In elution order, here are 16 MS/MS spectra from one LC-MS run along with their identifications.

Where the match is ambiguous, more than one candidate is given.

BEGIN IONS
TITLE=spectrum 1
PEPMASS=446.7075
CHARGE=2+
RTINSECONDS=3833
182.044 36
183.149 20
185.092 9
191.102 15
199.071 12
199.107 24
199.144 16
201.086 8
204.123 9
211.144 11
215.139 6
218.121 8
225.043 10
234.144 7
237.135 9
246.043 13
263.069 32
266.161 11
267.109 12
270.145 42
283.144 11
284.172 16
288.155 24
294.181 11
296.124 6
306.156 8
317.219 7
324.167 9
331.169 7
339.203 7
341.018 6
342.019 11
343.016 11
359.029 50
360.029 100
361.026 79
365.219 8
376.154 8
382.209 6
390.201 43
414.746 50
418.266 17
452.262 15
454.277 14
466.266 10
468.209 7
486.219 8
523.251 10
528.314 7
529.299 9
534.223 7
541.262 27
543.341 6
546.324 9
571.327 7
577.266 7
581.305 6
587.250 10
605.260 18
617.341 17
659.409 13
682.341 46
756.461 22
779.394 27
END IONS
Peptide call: DM(+15.99)LTGAPTA (high, 90%)
Ions assigned: [(191.102, "y2"), (288.155, "y3"), (263.069, "b2"), (376.154, "b3"), (534.223, "b5"), (605.260, "b6"), (270.145, "y3-H2O"), (199.071, "b2-CH4SO"), (541.262, "b6-CH4SO"), (587.250, "b6-H2O"), (577.266, "a6")]
Apparently also in the isolation window: KSVHEPLQTGLK, 3+, precursor 446.26. Ions: y3 317.219, y4 418.266, b4 452.262, y5 546.324, b5 581.305, y6 659.409, y7 756.461

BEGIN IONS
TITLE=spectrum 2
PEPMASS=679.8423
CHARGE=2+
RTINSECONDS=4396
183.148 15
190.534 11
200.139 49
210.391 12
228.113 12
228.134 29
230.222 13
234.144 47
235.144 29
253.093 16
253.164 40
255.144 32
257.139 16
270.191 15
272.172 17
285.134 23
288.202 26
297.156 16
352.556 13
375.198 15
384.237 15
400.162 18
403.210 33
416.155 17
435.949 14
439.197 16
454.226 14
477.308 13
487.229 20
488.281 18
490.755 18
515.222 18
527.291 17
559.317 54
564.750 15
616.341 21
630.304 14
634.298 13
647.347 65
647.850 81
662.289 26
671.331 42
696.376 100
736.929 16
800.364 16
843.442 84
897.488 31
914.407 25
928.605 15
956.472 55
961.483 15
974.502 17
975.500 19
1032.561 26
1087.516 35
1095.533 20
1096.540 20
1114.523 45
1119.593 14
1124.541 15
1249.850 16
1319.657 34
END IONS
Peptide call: NLSINREEMPR (high, 85%)
Ions assigned: [(272.172, "y2"), (403.210, "y3"), (228.134, "b2"), (956.472, "b8"), (1087.516, "b9"), (255.144, "y2-NH3"), (515.222, "y4-NH3"), (800.364, "y6-NH3"), (914.407, "y7-NH3"), (1114.523, "y9-NH3"), (297.156, "b3-H2O"), (200.139, "a2"), (671.331, "parent-NH3 2+"), (384.237, "internal INR")]

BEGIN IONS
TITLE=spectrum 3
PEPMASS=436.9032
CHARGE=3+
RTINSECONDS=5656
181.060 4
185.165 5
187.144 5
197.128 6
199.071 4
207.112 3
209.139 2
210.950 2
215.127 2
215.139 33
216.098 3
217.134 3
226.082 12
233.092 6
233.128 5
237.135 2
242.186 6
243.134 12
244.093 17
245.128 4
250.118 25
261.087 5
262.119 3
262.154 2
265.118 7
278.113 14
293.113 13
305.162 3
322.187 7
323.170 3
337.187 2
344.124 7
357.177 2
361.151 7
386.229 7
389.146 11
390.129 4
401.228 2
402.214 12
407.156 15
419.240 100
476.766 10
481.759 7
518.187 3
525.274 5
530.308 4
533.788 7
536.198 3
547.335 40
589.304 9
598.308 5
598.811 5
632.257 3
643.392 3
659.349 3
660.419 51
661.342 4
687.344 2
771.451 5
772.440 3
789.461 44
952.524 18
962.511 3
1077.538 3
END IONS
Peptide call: LENYELKPFR (very high, 99%)
Ions assigned: [(322.187, "y2"), (419.240, "y3"), (547.335, "y4"), (660.419, "y5"), (789.461, "y6"), (952.524, "y7"), (476.766, "y7 2+"), (533.788, "y8 2+"), (598.308, "y9 2+"), (243.134, "b2"), (357.177, "b3"), (305.162, "y2-NH3"), (401.228, "y3-H2O"), (402.214, "y3-NH3"), (530.308, "y4-NH3"), (643.392, "y5-NH3"), (771.451, "y6-H2O"), (772.440, "y6-NH3"), (386.229, "y6-H2O 2+"), (525.274, "y8-NH3 2+"), (589.304, "y9-H2O 2+"), (632.257, "b5-NH3"), (215.139, "a2"), (216.098, "internal EN-CO"), (217.134, "internal PF-CO"), (226.082, "internal EN-H2O"), (242.186, "internal LK"), (244.093, "internal EN"), (245.128, "internal PF"), (250.118, "internal NY-CO"), (265.118, "internal YE-CO"), (278.113, "internal NY"), (293.113, "internal YE"), (389.146, "internal ENY-H2O"), (407.156, "internal ENY"), (536.198, "internal ENYE"), (598.811, "y9 2+ isotope")]

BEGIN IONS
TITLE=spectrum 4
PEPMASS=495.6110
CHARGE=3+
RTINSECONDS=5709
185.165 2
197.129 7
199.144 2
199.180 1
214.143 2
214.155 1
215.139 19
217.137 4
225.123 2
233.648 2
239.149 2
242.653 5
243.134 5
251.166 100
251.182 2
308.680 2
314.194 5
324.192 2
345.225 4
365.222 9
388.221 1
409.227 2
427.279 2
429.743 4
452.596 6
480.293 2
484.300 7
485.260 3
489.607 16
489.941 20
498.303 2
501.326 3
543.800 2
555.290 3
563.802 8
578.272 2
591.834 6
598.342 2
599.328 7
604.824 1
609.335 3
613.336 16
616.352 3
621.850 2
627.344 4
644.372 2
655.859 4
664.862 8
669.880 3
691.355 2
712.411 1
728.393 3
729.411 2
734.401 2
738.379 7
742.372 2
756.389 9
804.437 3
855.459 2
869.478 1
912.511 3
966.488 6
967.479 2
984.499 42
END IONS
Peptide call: EIVREELDGLRR (very high, 99%)
Ions assigned: [(501.326, "y4"), (251.166, "y4 2+"), (616.352, "y5"), (308.680, "y5 2+"), (365.222, "y6 2+"), (429.743, "y7 2+"), (621.850, "y10 2+"), (452.596, "y11 3+"), (243.134, "b2"), (498.303, "b4"), (627.344, "b5"), (756.389, "b6"), (869.478, "b7"), (984.499, "b8"), (655.859, "b11 2+"), (314.194, "y2-NH3"), (427.279, "y3-NH3"), (214.143, "y3-NH3 2+"), (484.300, "y4-NH3"), (242.653, "y4-NH3 2+"), (598.342, "y5-H2O"), (599.328, "y5-NH3"), (712.411, "y6-NH3"), (485.260, "y8-H2O 2+"), (563.802, "y9-NH3 2+"), (613.336, "y10-NH3 2+"), (669.880, "y11-NH3 2+"), (225.123, "b2-H2O"), (324.192, "b3-H2O"), (480.293, "b4-H2O"), (609.335, "b5-H2O"), (738.379, "b6-H2O"), (966.488, "b8-H2O"), (967.479, "b8-NH3"), (215.139, "a2"), (728.393, "a6"), (489.607, "parent-H2O 3+"), (489.941, "parent-H2O 3+ isotope")]

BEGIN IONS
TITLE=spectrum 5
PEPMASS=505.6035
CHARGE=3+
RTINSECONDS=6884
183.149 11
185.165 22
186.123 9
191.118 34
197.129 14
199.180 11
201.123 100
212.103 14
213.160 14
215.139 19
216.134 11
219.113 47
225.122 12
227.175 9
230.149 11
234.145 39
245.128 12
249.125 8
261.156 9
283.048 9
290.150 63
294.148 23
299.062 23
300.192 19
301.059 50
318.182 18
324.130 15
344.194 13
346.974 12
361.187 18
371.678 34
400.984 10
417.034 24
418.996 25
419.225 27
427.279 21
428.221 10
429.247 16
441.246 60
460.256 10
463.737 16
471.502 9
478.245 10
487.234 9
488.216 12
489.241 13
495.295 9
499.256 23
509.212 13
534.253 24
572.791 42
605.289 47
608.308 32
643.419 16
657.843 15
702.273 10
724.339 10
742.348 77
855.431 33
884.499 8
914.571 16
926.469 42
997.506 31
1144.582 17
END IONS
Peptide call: SLVAFAALHADGQSK (very high, 99%)
Ions assigned: [(234.145, "y2"), (419.225, "y4"), (534.253, "y5"), (605.289, "y6"), (742.348, "y7"), (371.678, "y7 2+"), (855.431, "y8"), (428.221, "y8 2+"), (926.469, "y9"), (463.737, "y9 2+"), (997.506, "y10"), (499.256, "y10 2+"), (1144.582, "y11"), (572.791, "y11 2+"), (608.308, "y12 2+"), (657.843, "y13 2+"), (201.123, "b2"), (300.192, "b3"), (216.134, "y2-H2O"), (344.194, "y3-H2O"), (724.339, "y7-H2O"), (185.165, "internal LV-CO"), (191.118, "internal AF-CO"), (213.160, "internal LV"), (219.113, "internal AF"), (290.150, "internal AFA"), (318.182, "internal VAF"), (324.130, "internal HAD"), (361.187, "internal AFAA")]

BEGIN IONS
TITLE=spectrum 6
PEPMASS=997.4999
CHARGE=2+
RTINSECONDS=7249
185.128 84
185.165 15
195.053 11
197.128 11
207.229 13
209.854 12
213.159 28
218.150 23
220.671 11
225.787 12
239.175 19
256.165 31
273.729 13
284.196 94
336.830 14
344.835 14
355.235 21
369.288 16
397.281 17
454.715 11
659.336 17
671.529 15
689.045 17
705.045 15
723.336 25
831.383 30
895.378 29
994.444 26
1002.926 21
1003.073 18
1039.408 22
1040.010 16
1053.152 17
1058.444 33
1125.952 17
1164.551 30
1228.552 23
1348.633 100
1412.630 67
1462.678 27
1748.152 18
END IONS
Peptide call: ALVLANPSGLYGDSM(+15.99)DGVAK (high, 90%)
Ions assigned: [(218.150, "y2"), (723.336, "y7"), (895.378, "y9"), (1058.444, "y10"), (1228.552, "y12"), (1412.630, "y14"), (185.128, "b2"), (284.196, "b3"), (397.281, "b4"), (659.336, "y7-CH4SO"), (831.383, "y9-CH4SO"), (994.444, "y10-CH4SO"), (1164.551, "y12-CH4SO"), (1348.633, "y14-CH4SO"), (1462.678, "y15-CH4SO"), (369.288, "a4")]

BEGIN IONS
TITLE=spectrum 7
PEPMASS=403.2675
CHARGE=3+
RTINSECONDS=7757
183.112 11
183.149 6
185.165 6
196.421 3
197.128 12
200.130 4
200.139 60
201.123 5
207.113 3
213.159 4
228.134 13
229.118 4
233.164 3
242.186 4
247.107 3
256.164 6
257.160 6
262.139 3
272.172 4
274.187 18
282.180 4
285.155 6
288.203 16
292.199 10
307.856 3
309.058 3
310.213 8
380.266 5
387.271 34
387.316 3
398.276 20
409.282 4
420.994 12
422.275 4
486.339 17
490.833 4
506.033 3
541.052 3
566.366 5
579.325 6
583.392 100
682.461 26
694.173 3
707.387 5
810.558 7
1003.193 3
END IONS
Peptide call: NIGLKVPVIVR (very high, 99%)
Ions assigned: [(274.187, "y2"), (387.271, "y3"), (486.339, "y4"), (583.392, "y5"), (292.199, "y5 2+"), (682.461, "y6"), (810.558, "y7"), (490.833, "y9 2+"), (228.134, "b2"), (285.155, "b3"), (566.366, "y5-NH3"), (200.139, "a2"), (257.160, "a3"), (185.165, "internal VI-CO"), (197.128, "internal VP"), (213.159, "internal VI"), (242.186, "internal LK"), (310.213, "internal PVI"), (398.276, "internal GLKV"), (409.282, "internal VPVI")]

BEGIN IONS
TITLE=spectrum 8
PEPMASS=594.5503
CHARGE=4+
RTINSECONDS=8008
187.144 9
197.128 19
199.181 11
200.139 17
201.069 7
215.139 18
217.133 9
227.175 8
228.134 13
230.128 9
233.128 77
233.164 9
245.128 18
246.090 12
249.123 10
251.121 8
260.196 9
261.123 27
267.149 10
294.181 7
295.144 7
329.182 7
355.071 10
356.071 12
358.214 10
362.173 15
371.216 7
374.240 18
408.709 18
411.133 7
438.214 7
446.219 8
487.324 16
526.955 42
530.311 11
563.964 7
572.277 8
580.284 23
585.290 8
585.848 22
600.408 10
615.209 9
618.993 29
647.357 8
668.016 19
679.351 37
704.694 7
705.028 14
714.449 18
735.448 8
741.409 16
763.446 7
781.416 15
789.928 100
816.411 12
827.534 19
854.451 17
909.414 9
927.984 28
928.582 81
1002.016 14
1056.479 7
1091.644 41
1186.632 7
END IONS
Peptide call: MNQFFEPPRVEALHVQNYR (very high, 99%)
Ions assigned: [(580.284, "y4"), (679.351, "y5"), (816.411, "y6"), (408.709, "y6 2+"), (741.409, "y12 2+"), (789.928, "y13 2+"), (526.955, "y13 3+"), (854.451, "y14 2+"), (927.984, "y15 2+"), (618.993, "y15 3+"), (668.016, "y16 3+"), (246.090, "b2"), (781.416, "y13-NH3 2+")]

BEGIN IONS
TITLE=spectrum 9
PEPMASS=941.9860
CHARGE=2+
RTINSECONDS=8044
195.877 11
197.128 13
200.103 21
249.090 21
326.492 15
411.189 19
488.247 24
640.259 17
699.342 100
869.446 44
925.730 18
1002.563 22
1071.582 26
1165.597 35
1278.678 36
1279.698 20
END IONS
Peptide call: QAVELLNM(+15.99)VGIPNPSER (high, 90%)
Ions assigned: [(488.247, "y4"), (699.342, "y6"), (869.446, "y8"), (200.103, "b2"), (1165.597, "y11-CH4SO"), (1278.678, "y12-CH4SO"), (411.189, "b4-NH3")]

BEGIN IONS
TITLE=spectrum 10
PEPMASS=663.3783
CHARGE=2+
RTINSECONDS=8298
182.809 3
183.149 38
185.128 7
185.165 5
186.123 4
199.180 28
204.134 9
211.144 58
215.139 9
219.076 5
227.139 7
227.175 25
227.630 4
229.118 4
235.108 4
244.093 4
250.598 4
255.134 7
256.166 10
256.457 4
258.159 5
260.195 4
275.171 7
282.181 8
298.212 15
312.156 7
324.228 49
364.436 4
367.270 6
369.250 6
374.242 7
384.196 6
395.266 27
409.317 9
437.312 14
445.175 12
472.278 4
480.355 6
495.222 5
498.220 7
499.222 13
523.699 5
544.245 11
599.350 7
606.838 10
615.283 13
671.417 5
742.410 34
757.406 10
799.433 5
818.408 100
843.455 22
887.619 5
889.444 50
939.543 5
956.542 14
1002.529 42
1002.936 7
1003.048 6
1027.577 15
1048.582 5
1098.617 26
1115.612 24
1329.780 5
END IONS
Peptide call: LPLLAPMSEVAGK (very high, 99%)
Ions assigned: [(204.134, "y2"), (275.171, "y3"), (374.242, "y4"), (818.408, "y8"), (889.444, "y9"), (1002.529, "y10"), (1115.612, "y11"), (606.838, "y12 2+"), (211.144, "b2"), (324.228, "b3"), (437.312, "b4"), (186.123, "y2-H2O"), (183.149, "a2"), (409.317, "a4"), (185.128, "internal LA"), (229.118, "internal EV"), (282.181, "internal LAP"), (395.266, "internal PLLA"), (445.175, "internal PMSE"), (544.245, "internal PMSEV"), (615.283, "internal PMSEVA")]
Apparently also in the isolation window: LLAALTPVELER, 2+, precursor 662.90. Ions: b2 227.175, b3 298.212, b4 369.250, y6 742.410, y7 843.455, y8 956.542, y9 1027.577, y10 1098.617

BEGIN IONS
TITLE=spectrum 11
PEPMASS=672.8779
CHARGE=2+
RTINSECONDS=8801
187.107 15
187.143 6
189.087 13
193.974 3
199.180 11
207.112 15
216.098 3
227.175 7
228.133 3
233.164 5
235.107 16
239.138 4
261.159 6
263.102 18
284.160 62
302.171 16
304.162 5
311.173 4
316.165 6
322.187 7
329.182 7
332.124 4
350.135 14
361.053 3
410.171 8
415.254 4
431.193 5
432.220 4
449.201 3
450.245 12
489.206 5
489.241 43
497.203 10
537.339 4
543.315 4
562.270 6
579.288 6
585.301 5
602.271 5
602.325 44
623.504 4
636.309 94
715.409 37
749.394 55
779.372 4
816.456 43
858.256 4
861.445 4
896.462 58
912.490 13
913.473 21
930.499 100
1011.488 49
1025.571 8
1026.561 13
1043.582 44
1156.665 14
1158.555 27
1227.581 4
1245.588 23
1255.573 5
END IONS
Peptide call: STLLNTLLGQER (very high, 99%)
Ions assigned: [(304.162, "y2"), (432.220, "y3"), (489.241, "y4"), (602.325, "y5"), (715.409, "y6"), (816.456, "y7"), (930.499, "y8"), (1043.582, "y9"), (1156.665, "y10"), (189.087, "b2"), (302.171, "b3"), (415.254, "b4"), (585.301, "y5-NH3"), (912.490, "y8-H2O"), (913.473, "y8-NH3"), (1025.571, "y9-H2O"), (1026.561, "y9-NH3"), (284.160, "b3-H2O"), (199.180, "internal LL-CO"), (216.098, "internal NT"), (227.175, "internal LL"), (228.133, "internal LN"), (311.173, "internal LNT-H2O"), (329.182, "internal LNT")]
Apparently also in the isolation window: VSFDFIGEQFR, 2+, precursor 672.83. Ions: b2 187.107, y2 322.187, b4 449.201, y3 450.245, y4 579.288, y5 636.309, y6 749.394, y7 896.462, y8 1011.488, y9 1158.555, y10 1245.588

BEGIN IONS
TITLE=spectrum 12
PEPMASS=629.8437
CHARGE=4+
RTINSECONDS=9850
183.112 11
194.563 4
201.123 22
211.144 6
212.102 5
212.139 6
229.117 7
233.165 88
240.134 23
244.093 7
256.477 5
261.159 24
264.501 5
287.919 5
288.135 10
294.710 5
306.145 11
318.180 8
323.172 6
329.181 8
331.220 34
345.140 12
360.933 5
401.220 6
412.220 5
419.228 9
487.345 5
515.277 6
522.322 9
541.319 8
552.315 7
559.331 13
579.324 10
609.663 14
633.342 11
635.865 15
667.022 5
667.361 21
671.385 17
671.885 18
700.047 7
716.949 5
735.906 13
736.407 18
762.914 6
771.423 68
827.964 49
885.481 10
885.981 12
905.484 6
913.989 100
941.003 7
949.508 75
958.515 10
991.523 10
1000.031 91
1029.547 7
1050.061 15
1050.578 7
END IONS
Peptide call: LFGTVTAGDIAEALKAQGVDIDRR (very high, 99%)
Ions assigned: [(331.220, "y2"), (559.331, "y4"), (958.515, "y8"), (1029.547, "y9"), (515.277, "y9 2+"), (579.324, "y10 2+"), (635.865, "y11 2+"), (671.385, "y12 2+"), (735.906, "y13 2+"), (771.423, "y14 2+"), (827.964, "y15 2+"), (552.315, "y15 3+"), (885.481, "y16 2+"), (913.989, "y17 2+"), (609.663, "y17 3+"), (949.508, "y18 2+"), (633.342, "y18 3+"), (1000.031, "y19 2+"), (667.022, "y19 3+"), (700.047, "y20 3+"), (261.159, "b2"), (318.180, "b3"), (419.228, "b4"), (541.319, "y4-H2O"), (762.914, "y14-NH3 2+"), (905.484, "y17-NH3 2+"), (941.003, "y18-NH3 2+"), (991.523, "y19-NH3 2+"), (401.220, "b4-H2O"), (233.165, "a2"), (183.112, "internal TV-H2O"), (201.123, "internal TV"), (229.117, "internal DI"), (244.093, "internal AGD"), (288.135, "internal FGT-H2O"), (306.145, "internal FGT"), (329.181, "internal VTAG"), (345.140, "internal TAGD"), (671.885, "y12 2+ isotope"), (736.407, "y13 2+ isotope"), (885.981, "y16 2+ isotope")]

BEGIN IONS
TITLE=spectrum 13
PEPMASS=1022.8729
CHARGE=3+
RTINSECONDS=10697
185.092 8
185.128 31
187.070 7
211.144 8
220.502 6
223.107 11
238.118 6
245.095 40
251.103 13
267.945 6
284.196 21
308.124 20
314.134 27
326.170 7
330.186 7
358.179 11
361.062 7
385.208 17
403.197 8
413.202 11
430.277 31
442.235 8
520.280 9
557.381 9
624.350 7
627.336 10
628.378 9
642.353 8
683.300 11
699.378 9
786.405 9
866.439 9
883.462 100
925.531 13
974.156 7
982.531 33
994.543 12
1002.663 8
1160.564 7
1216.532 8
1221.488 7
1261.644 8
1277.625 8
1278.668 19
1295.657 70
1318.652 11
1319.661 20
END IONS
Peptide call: IAVVDELKGILFEDTQPTDVPSGPDGVVR (high, 90%)
Ions assigned: [(430.277, "y4"), (642.353, "y6"), (699.378, "y7"), (786.405, "y8"), (883.462, "y9"), (442.235, "y9 2+"), (982.531, "y10"), (1295.657, "y13"), (185.128, "b2"), (284.196, "b3"), (627.336, "b6"), (925.531, "b9"), (1261.644, "b24 2+"), (624.350, "y6-H2O"), (866.439, "y9-NH3"), (185.092, "internal PS"), (314.134, "internal PTD"), (385.208, "internal AVVD"), (413.202, "internal PTDV")]

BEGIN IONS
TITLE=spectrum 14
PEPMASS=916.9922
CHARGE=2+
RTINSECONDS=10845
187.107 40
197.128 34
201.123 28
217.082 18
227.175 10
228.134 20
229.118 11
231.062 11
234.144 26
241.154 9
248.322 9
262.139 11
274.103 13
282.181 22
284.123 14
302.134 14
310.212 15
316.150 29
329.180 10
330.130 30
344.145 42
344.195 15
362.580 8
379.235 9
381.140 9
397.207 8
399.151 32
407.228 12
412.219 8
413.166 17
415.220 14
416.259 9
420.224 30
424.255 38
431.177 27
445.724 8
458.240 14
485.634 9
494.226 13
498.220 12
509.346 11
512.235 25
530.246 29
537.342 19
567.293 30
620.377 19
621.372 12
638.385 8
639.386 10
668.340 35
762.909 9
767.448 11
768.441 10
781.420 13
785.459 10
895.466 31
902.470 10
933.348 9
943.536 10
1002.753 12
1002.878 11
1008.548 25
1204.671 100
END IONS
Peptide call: VSIDDVPVLNLTFWSK (very high, 99%)
Ions assigned: [(234.144, "y2"), (420.224, "y3"), (567.293, "y4"), (668.340, "y5"), (781.420, "y6"), (895.466, "y7"), (1008.548, "y8"), (1204.671, "y10"), (187.107, "b2"), (415.220, "b4"), (530.246, "b5"), (282.181, "b3-H2O"), (397.207, "b4-H2O"), (512.235, "b5-H2O"), (310.212, "internal PVL"), (316.150, "internal SID"), (329.180, "internal NLT"), (330.130, "internal DDV"), (344.145, "internal IDD"), (424.255, "internal PVLN"), (431.177, "internal SIDD"), (537.342, "internal PVLNL"), (638.385, "internal PVLNLT")]

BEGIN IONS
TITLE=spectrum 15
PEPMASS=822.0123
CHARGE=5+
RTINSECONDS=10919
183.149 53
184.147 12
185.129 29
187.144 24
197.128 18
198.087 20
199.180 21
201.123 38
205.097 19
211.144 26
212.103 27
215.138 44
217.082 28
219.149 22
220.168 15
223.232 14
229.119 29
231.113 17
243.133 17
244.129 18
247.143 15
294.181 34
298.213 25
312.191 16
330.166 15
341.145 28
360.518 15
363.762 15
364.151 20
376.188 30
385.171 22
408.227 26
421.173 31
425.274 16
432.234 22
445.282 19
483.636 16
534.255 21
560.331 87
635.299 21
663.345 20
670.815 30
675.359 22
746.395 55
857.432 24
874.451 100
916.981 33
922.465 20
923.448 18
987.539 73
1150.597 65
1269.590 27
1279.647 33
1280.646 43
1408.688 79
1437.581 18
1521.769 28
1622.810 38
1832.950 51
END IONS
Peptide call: IGFTDIAGTVDKTMQAHEAWTPITLEEYLQADKWAR (high, 90%)
Ions assigned: [(432.234, "y3"), (560.331, "y4"), (675.359, "y5"), (746.395, "y6"), (874.451, "y7"), (987.539, "y8"), (1150.597, "y9"), (1279.647, "y10"), (1408.688, "y11"), (1521.769, "y12"), (1622.810, "y13"), (1832.950, "y15"), (916.981, "y15 2+"), (534.255, "b5"), (857.432, "y7-NH3"), (183.149, "internal PI-CO"), (185.129, "internal IA"), (187.144, "internal IT-CO"), (197.128, "internal IT-H2O"), (201.123, "internal TV"), (205.097, "internal GF"), (211.144, "internal PI"), (215.138, "internal IT"), (217.082, "internal TD"), (229.119, "internal DI"), (243.133, "internal LE"), (244.129, "internal DK"), (294.181, "internal TPI-H2O"), (312.191, "internal TPI"), (330.166, "internal TDI"), (364.151, "internal FTD"), (421.173, "internal GFTD"), (425.274, "internal PITL"), (1280.646, "y10 isotope")]

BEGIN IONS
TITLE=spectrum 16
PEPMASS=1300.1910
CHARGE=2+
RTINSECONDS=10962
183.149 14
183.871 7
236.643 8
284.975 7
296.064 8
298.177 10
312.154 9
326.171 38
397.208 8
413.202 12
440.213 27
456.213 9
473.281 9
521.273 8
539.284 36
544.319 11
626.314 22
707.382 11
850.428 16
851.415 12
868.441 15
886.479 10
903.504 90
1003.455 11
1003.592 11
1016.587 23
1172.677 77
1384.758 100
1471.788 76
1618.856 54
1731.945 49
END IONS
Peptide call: EISPIDNVLFSPDGVIPVYANLAR (high, 90%)
Ions assigned: [(473.281, "y4"), (544.319, "y5"), (707.382, "y6"), (903.504, "y8"), (1016.587, "y9"), (1172.677, "y11"), (1384.758, "y13"), (1471.788, "y14"), (1618.856, "y15"), (1731.945, "y16"), (868.441, "b8"), (886.479, "y8-NH3"), (312.154, "b3-H2O"), (850.428, "b8-H2O"), (851.415, "b8-NH3"), (298.177, "internal ISP"), (326.171, "internal PID"), (413.202, "internal SPID"), (440.213, "internal PIDN"), (539.284, "internal PIDNV")]

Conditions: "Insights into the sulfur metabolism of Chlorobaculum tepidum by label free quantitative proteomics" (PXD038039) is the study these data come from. The sample analysed here came from Chlorobaculum tepidum TLS. Experimental condition: material: whole cell lysate; time: 40 hours post incubation. Proteins were digested with trypsin. Fragmentation method: HCD.